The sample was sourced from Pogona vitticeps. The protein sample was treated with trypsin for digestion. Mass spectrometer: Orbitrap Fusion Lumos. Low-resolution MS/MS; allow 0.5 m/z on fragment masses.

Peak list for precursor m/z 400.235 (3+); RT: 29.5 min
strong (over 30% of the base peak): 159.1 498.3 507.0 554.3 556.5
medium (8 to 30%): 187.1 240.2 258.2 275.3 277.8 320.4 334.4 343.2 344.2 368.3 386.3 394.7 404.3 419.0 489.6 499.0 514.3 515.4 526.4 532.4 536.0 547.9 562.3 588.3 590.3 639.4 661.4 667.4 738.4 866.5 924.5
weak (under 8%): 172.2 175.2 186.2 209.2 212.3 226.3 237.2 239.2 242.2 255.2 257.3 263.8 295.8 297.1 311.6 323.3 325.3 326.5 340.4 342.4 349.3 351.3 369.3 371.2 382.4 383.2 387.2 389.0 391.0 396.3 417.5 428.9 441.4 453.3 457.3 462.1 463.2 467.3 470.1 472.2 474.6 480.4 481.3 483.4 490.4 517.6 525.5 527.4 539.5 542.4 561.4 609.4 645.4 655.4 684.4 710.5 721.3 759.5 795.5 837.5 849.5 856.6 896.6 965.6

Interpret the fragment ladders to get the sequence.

Neutral mass 1197.683 Da (precursor m/z 400.235, 3+).

The y ladder begins at 19.018 (water plus a proton) and is read from the C-terminus:
y2 275.3: +256.3 = perhaps K/Q + K/Q
y3 404.3: +129.0 = E
y4 532.4: +128.1 = K/Q
y5 645.4: +113.0 = L/I
y6 759.5: +114.1 = N
Delta mass, final y ion to intact peptide (MH+): 439.2 = residues left unassigned

b ladder from the N-terminus, baseline proton = 1.007:
b(n) 187.1: +186.1 = perhaps W, or A + D, or E + G, or S + V (order unknown)
b(n) 343.2: +156.1 = R
b(n) 554.3: +211.1 = perhaps N + P (order unknown)
b(n) 667.4: +113.1 = L/I
b(n) 795.5: +128.1 = K/Q
b(n) 924.5: +129.0 = E
Taking water and the last b ion from MH+ leaves 256.2 = perhaps K/Q + K/Q

The complement of y 759.5 lies 97.0 from b 343.2: P

What the steps support is [186.1]RPNL(K/Q)E[256.3]; they leave the rest open. L is written for L/I.

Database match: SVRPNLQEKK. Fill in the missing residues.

SV accounts for the 186.1 gap (calc. 186.100).
KK accounts for the 256.3 gap (calc. 256.190).
Total: 1197.683 Da calculated, 1197.683 Da from the precursor.

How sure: confident, 99%
Ion assignments: 275.3 -> y2 | 404.3 -> y3 | 532.4 -> y4 | 645.4 -> y5 | 323.3 -> y5^2 | 759.5 -> y6 | 507.0 -> y8^2 | 556.5 -> y9^2 | 187.1 -> b2 | 343.2 -> b3 | 554.3 -> b5 | 277.8 -> b5^2 | 667.4 -> b6 | 334.4 -> b6^2 | 795.5 -> b7 | 924.5 -> b8 | 258.2 -> y2-17 | 386.3 -> y3-18 | 514.3 -> y4-18 | 515.4 -> y4-17 | 159.1 -> a2